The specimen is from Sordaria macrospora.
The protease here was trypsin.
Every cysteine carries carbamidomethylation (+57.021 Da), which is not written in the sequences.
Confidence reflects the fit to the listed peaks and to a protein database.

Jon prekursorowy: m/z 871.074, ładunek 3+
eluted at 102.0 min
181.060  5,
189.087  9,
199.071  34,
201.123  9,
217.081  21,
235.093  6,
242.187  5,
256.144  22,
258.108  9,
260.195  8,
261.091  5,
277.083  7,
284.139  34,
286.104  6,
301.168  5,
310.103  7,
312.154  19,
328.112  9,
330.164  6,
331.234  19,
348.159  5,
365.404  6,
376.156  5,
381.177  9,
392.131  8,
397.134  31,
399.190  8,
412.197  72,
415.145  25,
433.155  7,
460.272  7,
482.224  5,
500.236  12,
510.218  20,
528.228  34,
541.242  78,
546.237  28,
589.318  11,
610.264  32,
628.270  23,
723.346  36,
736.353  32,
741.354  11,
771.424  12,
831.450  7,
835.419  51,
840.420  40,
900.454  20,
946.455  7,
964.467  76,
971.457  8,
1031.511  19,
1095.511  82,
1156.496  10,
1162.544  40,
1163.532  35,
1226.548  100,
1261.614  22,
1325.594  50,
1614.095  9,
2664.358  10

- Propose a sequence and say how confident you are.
  #1 ESESLPWQESLVMMEVM(+15.99)EEALK (very high, 99%)

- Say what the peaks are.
  a2+ (189.087) | b2-H2O+ (199.071) | int SL (201.123) | b2+ (217.081) | y2-H2O+ (242.187) | int PW-CO (256.144) | int QE (258.108) | y2+ (260.195) | int ME (261.091) | int M(+15.99)E (277.083) | int PW (284.139) | int ESL-H2O (312.154) | b3-H2O+ (328.112) | int ESL (330.164) | y3+ (331.234) | int MME (392.131) | int PWQ (412.197) | b4-H2O+ (415.145) | b4+ (433.155) | y4+ (460.272) | b5-H2O+ (528.228) | int PWQE (541.242) | b5+ (546.237) | y5+ (589.318) | int PWQES (628.270) | y6+ (736.353) | int PWQESL (741.354) | y7-CH4SO+ (771.424) | y7+ (835.419) | y8-H2O+ (946.455) | y8+ (964.467) | y9-CH4SO+ (1031.511) | y9+ (1095.511) | b10-NH3+ (1156.496) | y10-CH4SO+ (1162.544) | y10+ (1226.548) | y11-CH4SO+ (1261.614) | y11+ (1325.594)

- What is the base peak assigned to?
  The peak at m/z 1226.548 comes from y10+, that is, the last 10 residues (MMEVMEEALK), charge 1+.